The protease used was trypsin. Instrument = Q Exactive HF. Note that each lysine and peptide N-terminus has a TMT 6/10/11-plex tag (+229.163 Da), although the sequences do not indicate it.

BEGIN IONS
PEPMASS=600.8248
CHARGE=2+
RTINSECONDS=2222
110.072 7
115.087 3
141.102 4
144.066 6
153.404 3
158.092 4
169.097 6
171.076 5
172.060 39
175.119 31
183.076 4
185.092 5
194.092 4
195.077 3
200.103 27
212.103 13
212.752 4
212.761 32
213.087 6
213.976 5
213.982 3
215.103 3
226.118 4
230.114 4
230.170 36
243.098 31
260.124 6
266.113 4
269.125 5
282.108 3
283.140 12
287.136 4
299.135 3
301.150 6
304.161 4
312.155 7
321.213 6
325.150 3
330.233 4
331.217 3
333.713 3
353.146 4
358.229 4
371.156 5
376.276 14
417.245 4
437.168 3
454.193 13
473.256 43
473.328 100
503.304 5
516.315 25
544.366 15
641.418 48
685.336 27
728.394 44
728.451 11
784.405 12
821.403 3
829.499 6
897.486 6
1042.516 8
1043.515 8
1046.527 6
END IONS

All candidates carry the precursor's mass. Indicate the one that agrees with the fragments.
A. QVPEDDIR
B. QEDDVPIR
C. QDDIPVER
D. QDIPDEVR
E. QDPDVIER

E = QDPDVIER. b and y ions that find a matching peak: 2 for A, 2 for B, 6 for C, 4 for D and 10 for E.

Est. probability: 99%
Interpreted peaks: 175.119 = y1 | 304.161 = y2 | 417.245 = y3 | 516.315 = y4 | 728.394 = y6 | 358.229 = b1 | 473.256 = b2 | 685.336 = b4 | 784.405 = b5 | 897.486 = b6 | 158.092 = y1-NH3 | 287.136 = y2-NH3 | 330.233 = a1 | 312.155 = internal PDV | 230.170 = cleaved tag